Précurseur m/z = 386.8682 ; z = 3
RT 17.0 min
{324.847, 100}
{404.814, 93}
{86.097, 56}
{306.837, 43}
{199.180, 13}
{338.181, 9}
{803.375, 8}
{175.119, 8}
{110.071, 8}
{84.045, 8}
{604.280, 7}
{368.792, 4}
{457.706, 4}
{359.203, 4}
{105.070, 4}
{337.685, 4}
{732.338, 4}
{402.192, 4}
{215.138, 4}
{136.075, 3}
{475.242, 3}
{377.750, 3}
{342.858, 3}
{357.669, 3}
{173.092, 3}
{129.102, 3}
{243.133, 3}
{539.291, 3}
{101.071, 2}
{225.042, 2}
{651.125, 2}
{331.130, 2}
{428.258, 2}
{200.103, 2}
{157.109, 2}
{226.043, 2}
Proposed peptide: LLEAQEHYR, 0.99
Modifications: none | Molecular formula: C51H79N15O16 | Calculated monoisotopic mass: 1157.5829 Da | Precursor mass error: -0.1 ppm | Share of listed intensity explained: 33% | Cleavages seen: 6 of 8 | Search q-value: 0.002
Matched peaks: 84.045 imm(E-H2O), 86.097 imm(L/I), 101.071 imm(Q), 110.071 imm(H), 136.075 imm(Y), 157.109 y1-H2O, 175.119 y1, 199.180 a2, 338.181 y2, 357.669 y5-H2O^2+, 402.192 y6^2+, 457.706 y7-H2O^2+, 475.242 y3, 604.280 y4, 732.338 y5, 803.375 y6

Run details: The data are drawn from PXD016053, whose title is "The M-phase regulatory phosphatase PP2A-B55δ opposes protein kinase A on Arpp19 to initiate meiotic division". Species: Xenopus laevis. enzyme=trypsin. The experiment used Q Exactive Plus as its mass spectrometer.